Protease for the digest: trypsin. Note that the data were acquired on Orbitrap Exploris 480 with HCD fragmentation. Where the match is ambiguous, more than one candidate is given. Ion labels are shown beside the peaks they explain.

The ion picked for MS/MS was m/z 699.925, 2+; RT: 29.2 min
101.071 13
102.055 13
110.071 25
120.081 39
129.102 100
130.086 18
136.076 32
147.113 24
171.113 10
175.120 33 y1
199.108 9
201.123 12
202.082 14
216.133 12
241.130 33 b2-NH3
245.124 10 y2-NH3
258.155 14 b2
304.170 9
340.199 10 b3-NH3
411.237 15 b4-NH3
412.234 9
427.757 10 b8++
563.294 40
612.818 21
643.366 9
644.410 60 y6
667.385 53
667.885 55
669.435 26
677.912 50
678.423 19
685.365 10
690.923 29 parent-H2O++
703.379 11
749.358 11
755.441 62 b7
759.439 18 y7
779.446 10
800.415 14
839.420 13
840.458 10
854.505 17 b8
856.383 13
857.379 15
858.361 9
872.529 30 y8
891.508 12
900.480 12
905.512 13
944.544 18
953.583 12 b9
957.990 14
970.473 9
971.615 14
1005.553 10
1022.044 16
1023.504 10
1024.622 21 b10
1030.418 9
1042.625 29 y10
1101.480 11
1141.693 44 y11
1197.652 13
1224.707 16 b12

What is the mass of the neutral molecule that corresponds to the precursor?
Subtract 1.00728 from the m/z and multiply the result by 2: 1397.835 Da.

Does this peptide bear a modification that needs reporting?
Nope.

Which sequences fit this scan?
#1 TRVAVIDVVALSR [high]

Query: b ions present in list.
b2, b7, b8, b9, b10 and b12.